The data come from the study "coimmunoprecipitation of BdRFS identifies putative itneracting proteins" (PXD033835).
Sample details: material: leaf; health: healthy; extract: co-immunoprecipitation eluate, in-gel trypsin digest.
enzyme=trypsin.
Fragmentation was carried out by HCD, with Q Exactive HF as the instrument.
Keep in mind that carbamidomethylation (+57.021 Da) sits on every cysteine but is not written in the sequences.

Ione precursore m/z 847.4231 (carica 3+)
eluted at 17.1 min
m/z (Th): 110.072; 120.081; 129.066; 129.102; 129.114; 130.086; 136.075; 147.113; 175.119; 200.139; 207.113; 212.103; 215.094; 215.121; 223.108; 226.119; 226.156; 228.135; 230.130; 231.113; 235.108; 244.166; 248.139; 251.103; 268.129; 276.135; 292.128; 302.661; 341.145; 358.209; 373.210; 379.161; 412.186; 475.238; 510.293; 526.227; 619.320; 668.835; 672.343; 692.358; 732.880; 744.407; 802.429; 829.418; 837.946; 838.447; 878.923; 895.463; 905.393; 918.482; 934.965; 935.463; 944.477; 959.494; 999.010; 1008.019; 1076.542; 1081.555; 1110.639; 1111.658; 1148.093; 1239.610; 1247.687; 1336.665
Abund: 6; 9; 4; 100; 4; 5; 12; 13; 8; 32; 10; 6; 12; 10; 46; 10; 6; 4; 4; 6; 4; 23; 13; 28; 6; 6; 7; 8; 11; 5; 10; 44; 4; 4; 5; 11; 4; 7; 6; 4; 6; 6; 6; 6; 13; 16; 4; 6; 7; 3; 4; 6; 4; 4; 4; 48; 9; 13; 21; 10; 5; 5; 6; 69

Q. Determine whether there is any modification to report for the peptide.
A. None.

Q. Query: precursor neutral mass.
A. The neutral mass is 2539.247 Da, from (m/z − 1.00728) × 3.

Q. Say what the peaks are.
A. 147.113 y1, 510.293 y4, 744.407 y6, 1110.639 y9, 1247.687 y10, 802.429 y14^2+, 837.946 y15^2+, 895.463 y16^2+, 959.494 y17^2+, 1008.019 y18^2+, 1081.555 y19^2+, 251.103 b2, 379.161 b3, 526.227 b4, 129.102 y1-H2O, 130.086 y1-NH3, 999.010 y18-H2O^2+, 223.108 a2, 226.119 AGP internal, 341.145 PQD internal, 412.186 PQDA internal, 110.072 imm(H), 120.081 imm(F), 129.114 imm(R), 136.075 imm(Y), 838.447 y15^2+ isotope

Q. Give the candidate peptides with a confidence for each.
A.
1. SYQFPQDAGPMAHPIRPHSYIK: high